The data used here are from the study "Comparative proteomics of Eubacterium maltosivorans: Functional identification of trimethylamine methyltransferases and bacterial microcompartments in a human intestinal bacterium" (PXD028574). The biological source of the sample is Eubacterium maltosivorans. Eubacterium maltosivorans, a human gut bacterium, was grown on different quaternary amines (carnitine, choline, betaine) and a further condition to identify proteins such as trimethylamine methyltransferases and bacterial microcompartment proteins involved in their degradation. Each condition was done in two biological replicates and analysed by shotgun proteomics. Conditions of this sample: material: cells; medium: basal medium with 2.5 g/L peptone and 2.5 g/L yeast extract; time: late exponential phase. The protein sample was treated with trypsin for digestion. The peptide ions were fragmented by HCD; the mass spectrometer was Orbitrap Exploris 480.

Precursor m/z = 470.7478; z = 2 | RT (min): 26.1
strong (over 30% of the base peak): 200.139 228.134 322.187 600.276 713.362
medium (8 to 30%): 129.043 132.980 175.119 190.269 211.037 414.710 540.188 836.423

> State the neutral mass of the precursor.
That works out to 939.481 Da: (m/z − 1.00728) × 2.

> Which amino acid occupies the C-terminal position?
Arginine [R].

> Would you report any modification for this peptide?
No modification to report.

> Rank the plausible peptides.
{"NLIYDFR": 0.98}

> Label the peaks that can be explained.
175.12 (y1), 200.14 (a2), 228.13 (b2), 322.19 (y2), 600.28 (y4), 713.36 (y5)

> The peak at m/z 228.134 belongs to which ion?
The ion observed at m/z 228.134 is b2. It represents the first 2 residues (NL), charge 1+.